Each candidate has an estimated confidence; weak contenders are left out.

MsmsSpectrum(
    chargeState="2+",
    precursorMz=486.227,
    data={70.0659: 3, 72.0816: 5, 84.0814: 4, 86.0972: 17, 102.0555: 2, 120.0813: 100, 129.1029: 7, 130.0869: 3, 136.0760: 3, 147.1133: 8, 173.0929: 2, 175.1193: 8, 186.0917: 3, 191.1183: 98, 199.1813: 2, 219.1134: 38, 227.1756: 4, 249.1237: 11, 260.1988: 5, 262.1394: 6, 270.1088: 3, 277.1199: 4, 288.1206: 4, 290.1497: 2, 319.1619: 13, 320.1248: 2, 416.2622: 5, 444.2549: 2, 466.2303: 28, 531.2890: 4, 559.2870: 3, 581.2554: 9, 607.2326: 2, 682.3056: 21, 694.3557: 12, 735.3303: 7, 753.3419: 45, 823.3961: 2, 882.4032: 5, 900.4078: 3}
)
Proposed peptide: AFATDFGDK - confident, 99%
Matched intensity: 81%; Bond coverage: 8 of 8; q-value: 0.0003; Precursor neutral mass: 970.439 Da; Residues whose order the peaks leave open: none
Labelled peaks:
84.0814  immonium K-NH3
120.0813  immonium F
129.1029  y1-H2O
130.0869  y1-NH3
147.1133  y1
173.0929  AT internal
191.1183  a2
219.1134  b2
262.1394  y2
270.1088  ATD-H2O internal
288.1206  ATD internal
290.1497  b3
319.1619  y3
320.1248  DFG internal
466.2303  y4
581.2554  y5
682.3056  y6
735.3303  y7-H2O
753.3419  y7
882.4032  y8-H2O
900.4078  y8

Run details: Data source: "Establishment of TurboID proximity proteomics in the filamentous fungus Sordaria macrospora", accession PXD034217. The sample comes from Sordaria macrospora. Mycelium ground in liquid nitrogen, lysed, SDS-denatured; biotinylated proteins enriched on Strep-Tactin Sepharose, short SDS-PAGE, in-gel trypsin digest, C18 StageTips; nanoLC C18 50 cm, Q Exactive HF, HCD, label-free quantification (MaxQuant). Sample details: material: mycelium; medium: Sordaria Westergaard's medium with 50 nM biotin and 40 mg/L arginine; time: 4 days growth; treatment: biotin boost 10 µM, 30 min; extract: biotin affinity purification (Strep-Tactin). For digestion, trypsin was used. Instrument of acquisition: Q Exactive HF. These are deconvoluted peaks, so an ion of higher charge, the precursor included, can appear at its 1+ m/z.